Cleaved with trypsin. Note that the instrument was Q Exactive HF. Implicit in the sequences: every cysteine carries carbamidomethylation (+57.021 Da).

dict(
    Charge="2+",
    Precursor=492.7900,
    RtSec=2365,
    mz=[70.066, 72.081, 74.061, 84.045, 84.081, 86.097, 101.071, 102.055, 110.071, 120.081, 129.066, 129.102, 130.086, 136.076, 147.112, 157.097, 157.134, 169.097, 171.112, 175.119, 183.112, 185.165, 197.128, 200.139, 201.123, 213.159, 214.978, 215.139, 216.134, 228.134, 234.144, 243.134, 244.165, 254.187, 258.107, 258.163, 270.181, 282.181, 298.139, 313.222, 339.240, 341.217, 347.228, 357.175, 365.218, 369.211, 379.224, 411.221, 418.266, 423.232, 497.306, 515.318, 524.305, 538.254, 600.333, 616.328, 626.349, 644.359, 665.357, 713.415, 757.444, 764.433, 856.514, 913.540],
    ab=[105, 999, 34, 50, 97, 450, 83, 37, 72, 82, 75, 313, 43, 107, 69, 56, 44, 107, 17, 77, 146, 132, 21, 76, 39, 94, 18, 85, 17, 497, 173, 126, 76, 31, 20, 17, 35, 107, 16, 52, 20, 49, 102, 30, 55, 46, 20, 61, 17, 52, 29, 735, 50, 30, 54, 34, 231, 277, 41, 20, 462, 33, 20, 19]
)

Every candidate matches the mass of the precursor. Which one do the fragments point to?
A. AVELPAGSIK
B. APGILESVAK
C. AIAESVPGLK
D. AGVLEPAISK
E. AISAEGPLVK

Option: D; peptide: AGVLEPAISK. Totals of matched b and y ions: 4 for A, 3 for B, 2 for C, 14 for D and 3 for E.

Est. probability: 99%
Identified fragments: y1 (147.112), y2 (234.144), y3 (347.228), y4 (418.266), y5 (515.318), y5++ (258.163), y6 (644.359), y7 (757.444), y7++ (379.224), y8 (856.514), y9 (913.540), b2 (129.066), b3 (228.134), b4 (341.217), y1-H2O (129.102), y1-NH3 (130.086), y2-H2O (216.134), y5-H2O (497.306), y6-H2O (626.349), a2 (101.071), a3 (200.139), a4 (313.222), int GV (157.097), int PA (169.097), int IS-H2O (183.112), int VL-CO (185.165), int IS (201.123), int VL (213.159), int LE-CO (215.139), int LE (243.134), int GVL (270.181), int PAI (282.181), int EPA (298.139), int PAIS (369.211), int LEPA (411.221), imm. P (70.066), imm. V (72.081), imm. E-H2O (84.045), imm. K-NH3 (84.081), imm. L/I (86.097), imm. E (102.055)
Probable second peptide in the scan: KPLPDNVIVQEPK/3 at m/z 492.95, with y2 (244.165), b3 (339.240), y5 (600.333), b6 (665.357), y6 (713.415), b7 (764.433)